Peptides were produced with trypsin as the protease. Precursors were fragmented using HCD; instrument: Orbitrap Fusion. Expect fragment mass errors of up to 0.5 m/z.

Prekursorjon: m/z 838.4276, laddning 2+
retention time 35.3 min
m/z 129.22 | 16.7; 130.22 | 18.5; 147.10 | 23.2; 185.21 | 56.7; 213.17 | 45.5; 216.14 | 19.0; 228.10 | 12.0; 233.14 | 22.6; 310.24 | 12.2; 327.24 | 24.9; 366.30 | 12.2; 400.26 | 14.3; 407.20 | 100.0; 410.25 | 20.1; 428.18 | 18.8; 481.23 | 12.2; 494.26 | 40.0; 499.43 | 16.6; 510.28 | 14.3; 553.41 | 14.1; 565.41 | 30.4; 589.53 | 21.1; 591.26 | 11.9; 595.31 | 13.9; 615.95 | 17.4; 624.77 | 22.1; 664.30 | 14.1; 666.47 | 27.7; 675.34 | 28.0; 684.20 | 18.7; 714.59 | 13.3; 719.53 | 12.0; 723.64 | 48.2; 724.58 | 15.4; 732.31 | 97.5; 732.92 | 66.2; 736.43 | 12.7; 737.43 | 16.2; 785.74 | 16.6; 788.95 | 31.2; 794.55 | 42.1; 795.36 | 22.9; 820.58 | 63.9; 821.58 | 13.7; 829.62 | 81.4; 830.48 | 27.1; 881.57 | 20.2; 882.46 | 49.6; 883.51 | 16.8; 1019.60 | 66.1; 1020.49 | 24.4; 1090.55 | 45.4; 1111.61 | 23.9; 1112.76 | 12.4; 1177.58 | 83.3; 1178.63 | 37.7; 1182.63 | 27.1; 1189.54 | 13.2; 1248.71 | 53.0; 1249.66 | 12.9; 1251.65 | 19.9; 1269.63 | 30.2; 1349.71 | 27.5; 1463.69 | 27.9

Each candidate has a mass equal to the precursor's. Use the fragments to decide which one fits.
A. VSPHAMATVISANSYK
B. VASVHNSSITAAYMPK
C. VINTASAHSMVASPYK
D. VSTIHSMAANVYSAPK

It's C: VINTASAHSMVASPYK.

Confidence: 99%
Matched peaks:
- 147.10: y1
- 407.20: y3
- 494.26: y4
- 565.41: y5
- 664.30: y6
- 882.46: y8
- 1019.60: y9
- 510.28: y9(2+)
- 1090.55: y10
- 1177.58: y11
- 589.53: y11(2+)
- 1248.71: y12
- 624.77: y12(2+)
- 1349.71: y13
- 1463.69: y14
- 732.31: y14(2+)
- 788.95: y15(2+)
- 213.17: b2
- 327.24: b3
- 428.18: b4
- 499.43: b5
- 794.55: b8
- 881.57: b9
- 1111.61: b11
- 1182.63: b12
- 1269.63: b13
- 129.22: y1-H2O
- 615.95: y12-H2O(2+)
- 666.47: y13-H2O(2+)
- 410.25: b4-H2O
- 481.23: b5-H2O
- 1251.65: b13-H2O
- 185.21: a2
- 400.26: a4
- 310.24: y2 or b3-NH3
- 829.62: parent-H2O(2+)
- 883.51: y8 M+1
- 1020.49: y9 M+1
- 1112.76: b11 M+1
- 1178.63: y11 M+1
- 1249.66: y12 M+1